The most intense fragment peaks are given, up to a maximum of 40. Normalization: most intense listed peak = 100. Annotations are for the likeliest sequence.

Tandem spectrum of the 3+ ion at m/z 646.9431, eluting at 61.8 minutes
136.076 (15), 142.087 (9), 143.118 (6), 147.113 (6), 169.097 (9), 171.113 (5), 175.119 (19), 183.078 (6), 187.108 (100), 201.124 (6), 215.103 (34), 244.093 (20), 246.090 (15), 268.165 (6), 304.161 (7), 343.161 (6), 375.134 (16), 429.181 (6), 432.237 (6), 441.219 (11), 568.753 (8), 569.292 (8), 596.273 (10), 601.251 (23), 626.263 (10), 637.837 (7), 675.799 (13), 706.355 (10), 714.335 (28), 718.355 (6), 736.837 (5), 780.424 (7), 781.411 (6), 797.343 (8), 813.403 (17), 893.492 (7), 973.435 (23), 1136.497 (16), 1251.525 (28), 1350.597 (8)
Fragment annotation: 175.119 [y1 +R], 304.161 [y2 +E], 441.219 [y3 +H], 601.251 [y4 +C(cam)], 714.335 [y5 +L], 813.403 [y6 +V], 973.435 [y7 +C(cam)], 1136.497 [y8 +Y], 568.753 [y8²⁺], 1251.525 [y9 +D], 626.263 [y9²⁺], 1350.597 [y10 +V], 675.799 [y10²⁺], 797.343 [y12²⁺ +NE], 215.103 [b2 +DV], 187.108 [a2], 244.093 [int NE], 246.090 [int MN], 343.161 [int NEV], 375.134 [int MNE], 136.076 [imm(Y)]
Sequence: DVMNEVDYC(cam)VLC(cam)HER
Est. probability: 99%
Other candidates: none found
Formula: C79H123N23O28S3; Precursor error: +0.2 ppm; Share of listed intensity explained: 77%; Bond coverage: 12 of 14; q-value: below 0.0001; Organism: Myxococcus xanthus; Neutral mass: 1937.807 Da; Order not fixed by the main ion series: D1-V2, N4-E5

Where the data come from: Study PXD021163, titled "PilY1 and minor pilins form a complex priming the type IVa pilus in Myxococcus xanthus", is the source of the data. The sample was prepared from Myxococcus xanthus DK 1622. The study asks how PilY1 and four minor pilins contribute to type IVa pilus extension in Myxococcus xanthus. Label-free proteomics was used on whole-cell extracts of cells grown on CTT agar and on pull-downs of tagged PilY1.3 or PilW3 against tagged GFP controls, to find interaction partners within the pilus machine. Cleaved with trypsin. Data acquired on Q Exactive.